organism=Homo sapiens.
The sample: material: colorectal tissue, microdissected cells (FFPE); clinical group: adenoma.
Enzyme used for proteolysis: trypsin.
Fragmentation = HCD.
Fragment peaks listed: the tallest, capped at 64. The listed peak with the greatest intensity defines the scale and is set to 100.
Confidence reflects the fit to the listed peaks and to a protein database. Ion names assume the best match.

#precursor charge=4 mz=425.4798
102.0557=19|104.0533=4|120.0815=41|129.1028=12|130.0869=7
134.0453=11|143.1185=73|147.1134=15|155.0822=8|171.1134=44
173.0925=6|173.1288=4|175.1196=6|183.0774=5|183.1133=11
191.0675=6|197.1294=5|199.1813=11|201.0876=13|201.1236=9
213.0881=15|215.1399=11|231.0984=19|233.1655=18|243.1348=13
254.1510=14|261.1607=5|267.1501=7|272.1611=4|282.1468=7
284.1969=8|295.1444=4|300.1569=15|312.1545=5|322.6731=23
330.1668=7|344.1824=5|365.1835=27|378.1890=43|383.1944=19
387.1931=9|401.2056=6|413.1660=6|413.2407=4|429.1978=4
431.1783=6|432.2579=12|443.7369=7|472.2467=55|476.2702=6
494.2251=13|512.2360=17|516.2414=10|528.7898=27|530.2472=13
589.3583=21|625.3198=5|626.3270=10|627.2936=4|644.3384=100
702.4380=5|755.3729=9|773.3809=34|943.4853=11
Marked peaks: 147.1134 is y1 +K, 432.2579 is y3 +RE, 644.3384 is y5 +PD, 322.6731 is y5^2, 773.3809 is y6 +E, 387.1931 is y6^2, 443.7369 is y7^2 +I, 943.4853 is y8 +G, 472.2467 is y8^2, 528.7898 is y9^2 +L, 201.0876 is b2 +EA, 300.1569 is b3 +V, 401.2056 is b4 +T, 530.2472 is b5 +E, 129.1028 is y1-18, 130.0869 is y1-17, 626.3270 is y5-18, 755.3729 is y6-18, 378.1890 is y6-18^2, 183.0774 is b2-18, 282.1468 is b3-18, 383.1944 is b4-18, 512.2360 is b5-18, 625.3198 is b6-18, 102.0557 is a1, 173.0925 is a2, 272.1611 is a3, 143.1185 is AV-28 internal, 171.1134 is AV internal, 173.1288 is VT-28 internal, 183.1133 is VT-18 internal, 201.1236 is VT internal, 213.0881 is PD internal, 215.1399 is EI-28 internal, 231.0984 is TE internal, 243.1348 is EI internal, 284.1969 is ILG internal, 312.1545 is VTE-18 internal, 330.1668 is VTE internal, 344.1824 is TEI internal, 413.2407 is EILG internal
Ranking:
* EAVTEILGIEPDREK (prob. 99%)
Modified residues: none; Theoretical neutral mass: 1697.8836 Da; Precursor mass error: +3.8 ppm; Source protein: Translin (TSN, Q15631); Protein's organism: Homo sapiens; Observed mass: 1697.890 Da